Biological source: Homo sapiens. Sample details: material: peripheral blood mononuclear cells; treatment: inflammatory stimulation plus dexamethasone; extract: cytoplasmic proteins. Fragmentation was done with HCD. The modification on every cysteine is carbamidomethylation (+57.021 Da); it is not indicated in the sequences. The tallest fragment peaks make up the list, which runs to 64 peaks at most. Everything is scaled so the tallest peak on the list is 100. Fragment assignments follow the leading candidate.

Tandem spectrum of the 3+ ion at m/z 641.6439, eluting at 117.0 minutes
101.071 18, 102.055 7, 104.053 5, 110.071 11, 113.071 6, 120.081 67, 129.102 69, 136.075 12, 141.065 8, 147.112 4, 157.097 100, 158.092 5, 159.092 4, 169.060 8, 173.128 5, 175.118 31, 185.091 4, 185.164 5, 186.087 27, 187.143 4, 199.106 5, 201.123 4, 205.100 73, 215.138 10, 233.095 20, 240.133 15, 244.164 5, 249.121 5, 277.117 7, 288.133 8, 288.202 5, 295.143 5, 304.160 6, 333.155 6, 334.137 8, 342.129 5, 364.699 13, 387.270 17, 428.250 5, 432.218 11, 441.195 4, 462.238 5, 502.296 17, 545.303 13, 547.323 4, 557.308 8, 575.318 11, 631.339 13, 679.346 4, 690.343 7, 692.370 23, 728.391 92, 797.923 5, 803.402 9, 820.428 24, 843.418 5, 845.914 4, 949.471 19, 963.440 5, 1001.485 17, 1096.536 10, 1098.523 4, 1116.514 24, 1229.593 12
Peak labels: 175.118 y1; 288.202 y2; 387.270 y3; 502.296 y4; 631.339 y5; 728.391 y6; 364.699 y6++; 843.418 y7; 1001.485 y9; 1116.514 y10; 1229.593 y11; 679.346 y12++; 845.914 y15++; 233.095 b2; 158.092 y1-NH3; 205.100 a2; 334.137 int FGE; 342.129 int DPE; 428.250 int GEKL; 441.195 int PEDV; 102.055 immonium E; 104.053 immonium M; 120.081 immonium F
Top candidate: TMFGEKLN[Deamidated]GTDPEDVIR
Probability: 0.99
Not ruled out: n/a
Modified residues: deamidation on N8 | Chemical formula: C82H131N21O30S | Monoisotopic mass: 1921.9091 Da | Precursor error: +0.4 ppm | Backbone bonds with an ion: 12 of 16 | Residues whose order the peaks leave open: T1-M2, F3-E5, G9-T10